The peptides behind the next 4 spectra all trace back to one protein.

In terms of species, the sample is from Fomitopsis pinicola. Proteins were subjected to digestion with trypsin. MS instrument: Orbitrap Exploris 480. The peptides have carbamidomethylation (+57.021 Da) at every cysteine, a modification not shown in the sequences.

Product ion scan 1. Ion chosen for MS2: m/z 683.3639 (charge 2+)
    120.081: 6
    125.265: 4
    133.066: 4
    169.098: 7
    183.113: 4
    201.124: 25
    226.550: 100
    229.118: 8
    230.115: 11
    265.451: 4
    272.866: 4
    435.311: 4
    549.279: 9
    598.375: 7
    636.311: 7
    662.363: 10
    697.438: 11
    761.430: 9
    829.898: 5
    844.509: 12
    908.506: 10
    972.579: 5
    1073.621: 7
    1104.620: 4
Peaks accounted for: y4 549.279 | y5 662.363 | y6 761.430 | y7 908.506 | b2 229.118 | a2 201.124 | imm. F 120.081
Sequences that fit:
1. DITQFVLNLM(+15.99)R, probability 0.99

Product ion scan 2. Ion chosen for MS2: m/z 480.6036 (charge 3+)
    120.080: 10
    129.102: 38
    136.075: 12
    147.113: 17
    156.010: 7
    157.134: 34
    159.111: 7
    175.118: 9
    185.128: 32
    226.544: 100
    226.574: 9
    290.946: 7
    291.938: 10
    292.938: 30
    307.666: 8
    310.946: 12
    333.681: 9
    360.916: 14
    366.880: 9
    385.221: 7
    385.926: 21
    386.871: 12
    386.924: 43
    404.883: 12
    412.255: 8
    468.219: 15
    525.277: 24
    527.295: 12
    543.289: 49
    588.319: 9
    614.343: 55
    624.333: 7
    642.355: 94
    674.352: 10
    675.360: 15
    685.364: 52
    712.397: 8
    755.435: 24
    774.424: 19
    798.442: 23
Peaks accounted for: y1 147.113 | y5 527.295 | y6(2+) 307.666 | y7 685.364 | y8 798.442 | b3 385.221 | b5 543.289 | b6 642.355 | b7 755.435 | y1-H2O 129.102 | b5-H2O 525.277
Sequences that fit:
1. RLDASVLASGSHVK, probability 0.99

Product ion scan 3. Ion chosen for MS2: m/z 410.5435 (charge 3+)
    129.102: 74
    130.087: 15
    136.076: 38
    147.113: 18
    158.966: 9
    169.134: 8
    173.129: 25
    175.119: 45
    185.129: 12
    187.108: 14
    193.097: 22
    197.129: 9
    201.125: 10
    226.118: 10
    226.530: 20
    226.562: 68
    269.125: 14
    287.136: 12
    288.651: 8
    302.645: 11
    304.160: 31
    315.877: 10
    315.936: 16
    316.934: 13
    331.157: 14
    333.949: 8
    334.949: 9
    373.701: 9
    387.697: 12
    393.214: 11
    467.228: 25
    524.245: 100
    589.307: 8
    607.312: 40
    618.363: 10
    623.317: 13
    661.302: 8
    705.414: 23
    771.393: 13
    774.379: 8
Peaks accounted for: y1 175.119 | y2 304.160 | y3 467.228 | y4 524.245 | y5 623.317 | b3 393.214 | b5 607.312 | y2-NH3 287.136 | b5-H2O 589.307 | imm. Y 136.076
Sequences that fit:
1. KYTVDVGYER, probability 0.99

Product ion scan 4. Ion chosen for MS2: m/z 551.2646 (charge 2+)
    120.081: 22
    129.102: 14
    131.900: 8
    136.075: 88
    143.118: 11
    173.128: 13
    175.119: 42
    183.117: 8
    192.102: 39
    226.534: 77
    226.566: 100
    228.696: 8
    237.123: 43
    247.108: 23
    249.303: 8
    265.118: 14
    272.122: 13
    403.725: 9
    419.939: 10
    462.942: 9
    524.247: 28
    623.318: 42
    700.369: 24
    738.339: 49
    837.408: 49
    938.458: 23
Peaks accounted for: y1 175.119 | y4 524.247 | y5 623.318 | y6 738.339 | y7 837.408 | y8 938.458 | b2 265.118 | b2-H2O 247.108 | a2 237.123 | DVG internal 272.122 | imm. Y 136.075
Sequences that fit:
1. YTVDVGYER, probability 0.99

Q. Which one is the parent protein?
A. Uncharacterized protein (FOMPIDRAFT_1027245, S8FX09, Fomitopsis schrenkii).

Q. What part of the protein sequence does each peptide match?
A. DITQFVLNLMR (210-220), KYTVDVGYER (279-288), YTVDVGYER (280-288), RLDASVLASGSHVK (359-372).

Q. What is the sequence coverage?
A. 35 of 431 amino acid residues (8%).